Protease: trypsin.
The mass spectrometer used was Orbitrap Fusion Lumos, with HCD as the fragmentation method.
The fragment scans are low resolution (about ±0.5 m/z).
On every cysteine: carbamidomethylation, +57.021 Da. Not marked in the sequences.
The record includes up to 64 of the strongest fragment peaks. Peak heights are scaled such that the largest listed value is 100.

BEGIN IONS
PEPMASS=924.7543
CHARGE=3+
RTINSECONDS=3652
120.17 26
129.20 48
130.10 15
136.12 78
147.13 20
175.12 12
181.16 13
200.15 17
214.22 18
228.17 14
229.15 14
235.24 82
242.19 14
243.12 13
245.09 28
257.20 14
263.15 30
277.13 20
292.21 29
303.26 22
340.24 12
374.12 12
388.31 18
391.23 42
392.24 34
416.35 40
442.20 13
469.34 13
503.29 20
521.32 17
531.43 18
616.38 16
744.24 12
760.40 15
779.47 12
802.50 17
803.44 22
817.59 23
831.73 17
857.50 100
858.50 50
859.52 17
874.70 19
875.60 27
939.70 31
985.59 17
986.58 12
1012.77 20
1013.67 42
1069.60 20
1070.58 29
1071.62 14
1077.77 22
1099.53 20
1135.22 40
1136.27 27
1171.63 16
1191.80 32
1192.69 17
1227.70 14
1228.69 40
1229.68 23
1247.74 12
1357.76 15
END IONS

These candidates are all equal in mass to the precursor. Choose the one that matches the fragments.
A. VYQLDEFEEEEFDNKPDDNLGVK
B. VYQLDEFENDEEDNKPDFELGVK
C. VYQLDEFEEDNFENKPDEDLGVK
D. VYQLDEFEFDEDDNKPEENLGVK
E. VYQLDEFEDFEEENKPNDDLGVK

E, VYQLDEFEDFEEENKPNDDLGVK.

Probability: 99%
What each peak is:
120.17 immonium F
129.20 y1-H2O+
136.12 immonium Y
147.13 y1+
228.17 y2-H2O+
235.24 a2+
245.09 b2-H2O+
263.15 b2+
303.26 y3+
391.23 b3+
416.35 y4+
531.43 y5+
744.24 y13++
760.40 y7+
817.59 y14++
857.50 y8+
858.50 y8+ isotope
939.70 y16++
985.59 y9+
986.58 y9+ isotope
1077.77 y18++
1099.53 y10+
1135.22 y19++
1191.80 y20++
1228.69 y11+
1229.68 y11+ isotope
1357.76 y12+